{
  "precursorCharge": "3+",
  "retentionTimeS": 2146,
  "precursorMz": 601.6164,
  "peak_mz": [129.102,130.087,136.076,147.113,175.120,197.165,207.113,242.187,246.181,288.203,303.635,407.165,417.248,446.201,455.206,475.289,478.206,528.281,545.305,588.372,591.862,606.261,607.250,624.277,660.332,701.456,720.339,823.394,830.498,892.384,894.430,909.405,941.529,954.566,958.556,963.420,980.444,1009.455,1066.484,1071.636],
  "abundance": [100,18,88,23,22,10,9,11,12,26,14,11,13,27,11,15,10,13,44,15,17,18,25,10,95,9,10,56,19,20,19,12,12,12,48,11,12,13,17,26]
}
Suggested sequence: QASHAQ(+0.98)LGDAYDQEIR (85%); alternatively Q(+0.98)ASHAQLGDAYDQEIR (5%)
Same sequence; the site is what is uncertain.
Modified residues: deamidation on Q6; Chemical formula: C75H115N23O29; Monoisotopic mass: 1801.8231 Da; Bonds covered: 10 of 15; Order not shown by the fragments: Q1-Q6
Peak annotations for the first candidate:
imm. Y: 136.08
y1: 175.12
y2: 288.20
b6-H2O(2+): 303.64
b4-NH3: 407.17
y3: 417.25
b9-H2O(2+): 446.20
b9(2+): 455.21
b5-NH3: 478.21
y4-NH3: 528.28
y4: 545.31
b6-H2O: 606.26
b6-NH3: 607.25
b6: 624.28
y5: 660.33
b7-NH3: 720.34
y6: 823.39
b9-NH3: 892.38
y7: 894.43
b9: 909.41
b10-NH3: 963.42
b10: 980.44
y8: 1009.46
y9: 1066.48

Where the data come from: The study covers Homo sapiens and Mus musculus. Sample details: strain: hiPSC-derived induced neurons; material: induced neurons; time: 3 weeks; extract: postsynaptic density fraction. The protease used was trypsin. The spectra come from Q Exactive, and fragmentation was by HCD.